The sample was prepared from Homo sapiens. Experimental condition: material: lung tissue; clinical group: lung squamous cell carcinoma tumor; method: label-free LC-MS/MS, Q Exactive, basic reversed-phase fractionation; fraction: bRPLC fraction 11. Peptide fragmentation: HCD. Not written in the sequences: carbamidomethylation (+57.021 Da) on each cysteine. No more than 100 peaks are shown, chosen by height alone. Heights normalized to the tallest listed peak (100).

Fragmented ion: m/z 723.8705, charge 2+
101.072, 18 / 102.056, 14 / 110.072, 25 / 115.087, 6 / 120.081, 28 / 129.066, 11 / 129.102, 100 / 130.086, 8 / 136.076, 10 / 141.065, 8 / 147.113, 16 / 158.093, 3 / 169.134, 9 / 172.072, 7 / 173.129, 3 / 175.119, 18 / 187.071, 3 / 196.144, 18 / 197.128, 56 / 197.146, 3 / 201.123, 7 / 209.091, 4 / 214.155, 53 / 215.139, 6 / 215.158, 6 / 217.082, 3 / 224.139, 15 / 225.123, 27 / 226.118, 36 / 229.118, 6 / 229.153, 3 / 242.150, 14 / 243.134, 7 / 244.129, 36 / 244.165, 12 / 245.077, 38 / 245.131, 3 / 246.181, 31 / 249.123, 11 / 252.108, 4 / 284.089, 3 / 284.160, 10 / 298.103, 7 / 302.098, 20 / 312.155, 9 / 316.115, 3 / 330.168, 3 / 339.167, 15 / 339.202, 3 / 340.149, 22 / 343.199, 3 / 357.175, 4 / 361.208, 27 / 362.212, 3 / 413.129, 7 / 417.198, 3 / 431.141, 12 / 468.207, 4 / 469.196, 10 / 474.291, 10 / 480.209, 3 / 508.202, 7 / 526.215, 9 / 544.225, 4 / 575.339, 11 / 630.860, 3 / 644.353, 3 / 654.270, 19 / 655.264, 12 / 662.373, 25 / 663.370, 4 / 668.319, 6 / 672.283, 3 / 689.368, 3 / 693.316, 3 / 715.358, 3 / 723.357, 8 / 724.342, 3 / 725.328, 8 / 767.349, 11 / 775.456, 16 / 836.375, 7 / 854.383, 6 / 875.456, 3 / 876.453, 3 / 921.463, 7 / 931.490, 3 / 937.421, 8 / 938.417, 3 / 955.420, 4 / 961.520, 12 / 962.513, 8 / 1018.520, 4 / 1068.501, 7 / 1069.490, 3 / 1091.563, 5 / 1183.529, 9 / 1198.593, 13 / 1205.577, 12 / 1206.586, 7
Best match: QLDEGEISTIDKV, probability 99%
Modified residues: none | Calculated monoisotopic mass: 1445.7250 Da | Error: +1.0 ppm | Explained intensity: 41% | Backbone bonds with an ion: 9 of 12 | Protein: Prolyl 4-hydroxylase subunit alpha-1 (P4HA1, P13674) | Protein positions: 193-205 | Species: Homo sapiens | Neutral mass: 1445.726 Da | Order not shown by the fragments: Q1-L2, G5-E6, K12-V13
Peak labels:
- a2+, 214.16
- y2+, 246.18
- b2-NH3+, 225.12
- y3+, 361.21
- y6+, 662.37
- b3-NH3+, 340.15
- int(DEG), 302.10
- b6-H2O+, 654.27
- a1+, 101.07
- y7+, 775.46
- b3-H2O+, 339.17
- b2-H2O+, 224.14
- immonium E, 102.06
- b2+, 242.15
- y11+, 1205.58
- int(DEGE), 431.14
- y9+, 961.52
- y5+, 575.34
- b7-H2O+, 767.35
- y4+, 474.29
- b4-NH3+, 469.20
- int(EIS-H2O), 312.16
- b5-NH3+, 526.22
- y11+ iso1, 1206.59
- int(EGE-H2O), 298.10
- b8-H2O+, 854.38
- a2+ iso1, 215.16
- b4-H2O+, 468.21
- b3+, 357.18
- y6+ iso1, 663.37
- y3+ iso1, 362.21
- y3-H2O+, 343.20
- int(DEG-H2O), 284.09
- b6+, 672.28
- int(STID), 417.20
- int(EIS), 330.17
- y2-NH3+, 229.15
- int(EGE), 316.12
- prec-NH3++, 715.36